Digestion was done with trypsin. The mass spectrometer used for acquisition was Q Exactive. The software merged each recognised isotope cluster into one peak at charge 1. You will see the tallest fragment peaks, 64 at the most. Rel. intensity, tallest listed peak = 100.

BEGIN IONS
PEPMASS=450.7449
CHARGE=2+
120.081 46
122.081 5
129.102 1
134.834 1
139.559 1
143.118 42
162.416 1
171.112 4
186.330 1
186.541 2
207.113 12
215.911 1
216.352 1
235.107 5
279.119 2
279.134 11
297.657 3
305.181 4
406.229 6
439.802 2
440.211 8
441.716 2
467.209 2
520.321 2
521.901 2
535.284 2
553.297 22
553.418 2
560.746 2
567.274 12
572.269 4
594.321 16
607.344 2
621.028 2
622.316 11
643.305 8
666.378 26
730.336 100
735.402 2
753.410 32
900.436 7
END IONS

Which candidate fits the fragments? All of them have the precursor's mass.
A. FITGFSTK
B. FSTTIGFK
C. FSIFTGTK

(C)
The b and y ions that match come to 1 for A, 3 for B and 6 for C.

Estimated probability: 99%
Ion assignments: 120.081 = immonium F; 129.102 = y1-H2O; 207.113 = a2; 235.107 = b2; 305.181 = y3; 406.229 = y4; 535.284 = y5-H2O; 553.297 = y5; 666.378 = y6; 735.402 = y7-H2O; 753.410 = y7